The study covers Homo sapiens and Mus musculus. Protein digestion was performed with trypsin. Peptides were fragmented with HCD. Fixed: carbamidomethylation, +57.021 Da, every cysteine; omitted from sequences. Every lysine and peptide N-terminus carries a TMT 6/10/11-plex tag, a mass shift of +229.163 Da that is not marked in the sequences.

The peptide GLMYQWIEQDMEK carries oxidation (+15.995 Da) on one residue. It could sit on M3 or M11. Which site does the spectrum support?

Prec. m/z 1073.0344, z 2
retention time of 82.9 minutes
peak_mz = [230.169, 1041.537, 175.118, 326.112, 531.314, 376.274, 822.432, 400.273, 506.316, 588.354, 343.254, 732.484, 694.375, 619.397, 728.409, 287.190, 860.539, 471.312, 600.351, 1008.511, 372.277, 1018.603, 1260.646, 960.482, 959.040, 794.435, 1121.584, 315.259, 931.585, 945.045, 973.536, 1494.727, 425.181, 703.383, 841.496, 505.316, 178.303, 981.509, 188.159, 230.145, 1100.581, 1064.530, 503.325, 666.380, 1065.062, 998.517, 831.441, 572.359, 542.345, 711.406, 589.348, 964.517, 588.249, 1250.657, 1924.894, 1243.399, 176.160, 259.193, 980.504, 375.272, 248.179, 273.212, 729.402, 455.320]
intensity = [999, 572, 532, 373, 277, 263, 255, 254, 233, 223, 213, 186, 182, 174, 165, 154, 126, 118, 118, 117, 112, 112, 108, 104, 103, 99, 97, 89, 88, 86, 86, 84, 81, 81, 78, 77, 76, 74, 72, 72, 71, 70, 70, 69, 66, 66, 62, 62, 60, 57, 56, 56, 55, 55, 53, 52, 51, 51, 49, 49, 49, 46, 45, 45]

Assigned site M11: GLMYQWIEQDM[+15.9949]EK. Checked against b_3 at 531.314, b_4 at 694.375 and b_5 at 822.432: M11 fits, no fit for M3.

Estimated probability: 90%
Assignments:
* 230.17 = cleaved tag
* 259.19 = a_1
* 287.19 = b_1
* 372.28 = a_2
* 376.27 = y_1
* 400.27 = b_2
* 505.32 = y_2
* 531.31 = b_3
* 588.35 = y_3-CH4SO
* 666.38 = a_4
* 694.38 = b_4
* 703.38 = y_4-CH4SO
* 794.44 = a_5
* 822.43 = b_5
* 831.44 = y_5-CH4SO
* 960.48 = y_6-CH4SO
* 1008.51 = b_6
* 1064.53 = parent-NH3++